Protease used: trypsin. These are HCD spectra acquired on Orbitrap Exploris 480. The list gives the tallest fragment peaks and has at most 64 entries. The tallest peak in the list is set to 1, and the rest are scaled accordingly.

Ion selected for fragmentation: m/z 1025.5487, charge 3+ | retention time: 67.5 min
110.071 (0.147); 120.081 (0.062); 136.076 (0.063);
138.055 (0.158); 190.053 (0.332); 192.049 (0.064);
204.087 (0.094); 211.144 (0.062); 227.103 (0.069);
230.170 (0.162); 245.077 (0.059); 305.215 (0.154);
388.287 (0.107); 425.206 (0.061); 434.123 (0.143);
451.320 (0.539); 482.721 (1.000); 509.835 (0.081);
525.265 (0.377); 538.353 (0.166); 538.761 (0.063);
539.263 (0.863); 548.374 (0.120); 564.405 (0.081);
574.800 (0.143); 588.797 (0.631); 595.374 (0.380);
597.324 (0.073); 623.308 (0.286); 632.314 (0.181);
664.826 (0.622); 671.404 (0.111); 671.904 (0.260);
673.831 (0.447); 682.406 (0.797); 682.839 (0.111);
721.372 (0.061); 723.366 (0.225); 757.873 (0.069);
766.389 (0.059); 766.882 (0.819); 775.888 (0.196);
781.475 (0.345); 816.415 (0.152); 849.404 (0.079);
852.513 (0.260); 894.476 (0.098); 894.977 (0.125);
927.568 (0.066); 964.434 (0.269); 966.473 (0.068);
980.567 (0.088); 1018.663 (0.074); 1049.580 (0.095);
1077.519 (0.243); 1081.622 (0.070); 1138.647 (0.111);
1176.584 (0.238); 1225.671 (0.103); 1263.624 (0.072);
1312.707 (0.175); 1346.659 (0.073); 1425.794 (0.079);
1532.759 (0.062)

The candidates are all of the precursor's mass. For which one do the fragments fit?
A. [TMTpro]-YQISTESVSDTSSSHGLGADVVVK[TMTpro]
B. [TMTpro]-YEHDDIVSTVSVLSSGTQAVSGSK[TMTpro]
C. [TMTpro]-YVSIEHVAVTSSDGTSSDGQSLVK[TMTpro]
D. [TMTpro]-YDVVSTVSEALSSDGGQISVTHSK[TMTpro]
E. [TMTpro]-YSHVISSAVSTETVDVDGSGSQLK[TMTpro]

It is B, [TMTpro]-YEHDDIVSTVSVLSSGTQAVSGSK[TMTpro]. Number of matched b and y ions: 1 for A, 25 for B, 1 for C, 2 for D and 3 for E.

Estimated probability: 0.99
Peak assignments: 110.071 (H immonium), 136.076 (Y immonium), 305.215 (tag ion), 425.206 (b4(2+)), 451.320 (y1), 482.721 (b5(2+)), 538.353 (y2), 539.263 (b6(2+)), 588.797 (b7(2+)), 595.374 (y3), 597.324 (b2), 623.308 (b8-H2O(2+)), 632.314 (b8(2+)), 673.831 (b9-H2O(2+)), 682.406 (y4), 682.839 (b9(2+)), 723.366 (b10-H2O(2+)), 766.882 (b11-H2O(2+)), 775.888 (b11(2+)), 781.475 (y5), 816.415 (b12-H2O(2+)), 849.404 (b4), 852.513 (y6), 964.434 (b5), 980.567 (y7), 1077.519 (b6), 1081.622 (y8), 1138.647 (y9), 1176.584 (b7), 1225.671 (y10), 1263.624 (b8), 1312.707 (y11), 1346.659 (b9-H2O), 1425.794 (y12), 1532.759 (b11-H2O)